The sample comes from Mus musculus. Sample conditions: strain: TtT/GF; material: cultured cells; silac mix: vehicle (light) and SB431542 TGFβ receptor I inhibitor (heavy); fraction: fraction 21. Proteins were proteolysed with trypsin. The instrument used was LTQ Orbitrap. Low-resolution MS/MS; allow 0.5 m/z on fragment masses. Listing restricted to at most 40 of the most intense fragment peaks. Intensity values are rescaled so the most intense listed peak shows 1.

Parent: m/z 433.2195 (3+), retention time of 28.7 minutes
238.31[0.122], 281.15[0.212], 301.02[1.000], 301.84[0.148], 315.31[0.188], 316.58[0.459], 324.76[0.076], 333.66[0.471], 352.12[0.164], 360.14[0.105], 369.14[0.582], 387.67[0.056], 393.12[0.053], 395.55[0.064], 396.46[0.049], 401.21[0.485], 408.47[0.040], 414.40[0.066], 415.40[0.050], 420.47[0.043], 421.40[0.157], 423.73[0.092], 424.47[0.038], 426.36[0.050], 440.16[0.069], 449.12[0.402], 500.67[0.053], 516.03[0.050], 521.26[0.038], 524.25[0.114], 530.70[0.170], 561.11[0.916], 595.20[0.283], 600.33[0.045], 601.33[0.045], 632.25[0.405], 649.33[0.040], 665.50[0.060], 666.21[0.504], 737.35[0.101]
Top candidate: K(+6)YPEAAAC(cam)YGR(+6)
Match confidence: 99%
Modified residues: a heavy SILAC label on K1, carbamidomethylation on C8 and a heavy SILAC label on R11; Chemical formula: C44[13C]12H84N16O17S; Calculated mass: 1296.6324 Da; Mass error: +3.3 ppm; Share of listed intensity explained: 70%; Backbone bonds with an ion: 7 of 10; From protein: E3 ubiquitin-protein ligase CHIP (Stub1, Q9WUD1); Position in protein: 42-52; Organism: Mus musculus; Measured neutral mass: 1296.637 Da; Order taken from the database: K1-Y2, P3-E4, G10-R11
What each peak is: 238.31 = y2; 401.21 = y3; 561.11 = y4; 632.25 = y5; 316.58 = y5²⁺; 352.12 = y6²⁺; 387.67 = y7²⁺; 500.67 = y9²⁺; 524.25 = b4; 595.20 = b5; 666.21 = b6; 333.66 = b6²⁺; 737.35 = b7; 369.14 = b7²⁺; 449.12 = b8²⁺; 530.70 = b9²⁺; 649.33 = b6-NH3; 360.14 = b7-H2O²⁺; 281.15 = b2-NH3 or y4²⁺